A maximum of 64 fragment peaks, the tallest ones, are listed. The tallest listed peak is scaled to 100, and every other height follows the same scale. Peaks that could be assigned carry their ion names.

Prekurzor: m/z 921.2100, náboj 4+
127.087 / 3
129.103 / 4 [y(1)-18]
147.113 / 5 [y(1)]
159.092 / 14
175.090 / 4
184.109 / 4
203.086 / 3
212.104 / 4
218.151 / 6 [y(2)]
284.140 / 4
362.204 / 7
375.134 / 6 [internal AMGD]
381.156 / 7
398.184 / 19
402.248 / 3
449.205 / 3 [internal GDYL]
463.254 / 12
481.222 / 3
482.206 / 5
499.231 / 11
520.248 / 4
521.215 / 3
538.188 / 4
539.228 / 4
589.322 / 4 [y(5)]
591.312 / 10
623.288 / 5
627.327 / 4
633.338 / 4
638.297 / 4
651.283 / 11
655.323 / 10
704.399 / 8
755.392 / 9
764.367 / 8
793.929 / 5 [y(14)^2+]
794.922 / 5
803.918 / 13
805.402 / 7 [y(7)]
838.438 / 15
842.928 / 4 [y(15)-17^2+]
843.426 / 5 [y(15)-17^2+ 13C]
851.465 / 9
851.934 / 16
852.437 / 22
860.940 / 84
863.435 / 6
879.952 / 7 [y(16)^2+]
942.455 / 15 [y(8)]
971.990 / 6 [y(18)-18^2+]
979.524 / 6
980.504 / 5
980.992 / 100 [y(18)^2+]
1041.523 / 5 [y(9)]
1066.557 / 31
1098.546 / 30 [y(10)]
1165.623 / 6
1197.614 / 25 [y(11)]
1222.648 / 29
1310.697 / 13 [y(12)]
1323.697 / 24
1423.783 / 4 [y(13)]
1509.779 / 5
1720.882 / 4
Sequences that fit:
#1 (carb)-MVHYGHSNQLRQARAMGDYLIVGVHTDEEIAK (strong)
PTMs: carbamylation on the N-terminus; Elemental formula: C158H249N49O49S2; Calculated monoisotopic mass: 3680.7940 Da; Cleavages seen: 13 of 31; Taxon: Homo sapiens; Neutral mass: 3680.811 Da; Stretches of unproven order: M1-R14, A15-M16, G17-D18, T26-D27, E28-I30

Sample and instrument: Sample: Homo sapiens. Precursors were fragmented using HCD.